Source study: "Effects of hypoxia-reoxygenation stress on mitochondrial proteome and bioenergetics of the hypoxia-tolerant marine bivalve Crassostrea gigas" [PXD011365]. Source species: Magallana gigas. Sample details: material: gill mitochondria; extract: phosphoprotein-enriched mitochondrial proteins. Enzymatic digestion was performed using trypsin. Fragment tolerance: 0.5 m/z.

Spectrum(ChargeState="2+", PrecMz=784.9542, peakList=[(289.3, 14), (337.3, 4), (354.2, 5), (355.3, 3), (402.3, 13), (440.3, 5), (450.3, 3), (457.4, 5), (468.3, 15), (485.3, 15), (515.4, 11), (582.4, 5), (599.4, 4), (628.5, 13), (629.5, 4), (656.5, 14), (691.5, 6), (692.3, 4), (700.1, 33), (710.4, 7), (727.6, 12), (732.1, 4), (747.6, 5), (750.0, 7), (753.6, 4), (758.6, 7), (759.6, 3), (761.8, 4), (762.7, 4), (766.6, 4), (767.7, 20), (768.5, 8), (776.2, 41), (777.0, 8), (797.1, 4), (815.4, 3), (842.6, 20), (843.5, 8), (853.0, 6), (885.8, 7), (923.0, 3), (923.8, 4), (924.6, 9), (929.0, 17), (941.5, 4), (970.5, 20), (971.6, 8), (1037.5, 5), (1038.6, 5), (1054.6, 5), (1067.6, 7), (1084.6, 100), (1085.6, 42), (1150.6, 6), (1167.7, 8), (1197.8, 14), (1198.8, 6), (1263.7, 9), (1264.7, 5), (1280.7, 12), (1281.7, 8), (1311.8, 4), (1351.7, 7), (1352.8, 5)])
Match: GLSNINQDVLLLAAK - confident
Monoisotopic mass: 1567.8934 Da | Precursor mass error: +0.3 ppm | Intensity explained: 77% | Backbone bonds with an ion: 12 of 14 | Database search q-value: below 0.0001 | Precursor neutral mass: 1567.894 Da
Explained peaks: 289.3 [y(3)], 354.2 [b(4)-H2O], 402.3 [y(4)], 457.4 [a(5)], 468.3 [b(5)-NH3], 485.3 [b(5)], 515.4 [y(5)], 582.4 [b(6)-NH3], 628.5 [y(6)], 629.5 [y(6) isotope], 656.5 [y(12) 2+], 700.1 [y(13) 2+], 710.4 [b(7)-NH3], 727.6 [y(7)], 776.2 [parent-H2O 2+], 842.6 [y(8)], 843.5 [y(8) isotope], 924.6 [b(9)-NH3], 941.5 [b(9)], 970.5 [y(9)], 971.6 [y(9) isotope], 1037.5 [b(10)-NH3], 1054.6 [b(10)], 1067.6 [y(10)-NH3], 1084.6 [y(10)], 1085.6 [y(10) isotope], 1150.6 [b(11)-NH3], 1167.7 [b(11)], 1197.8 [y(11)], 1198.8 [y(11) isotope], 1263.7 [b(12)-NH3], 1264.7 [b(12)-NH3 isotope], 1280.7 [b(12)], 1281.7 [b(12) isotope], 1311.8 [y(12)], 1351.7 [b(13)], 1352.8 [b(13) isotope]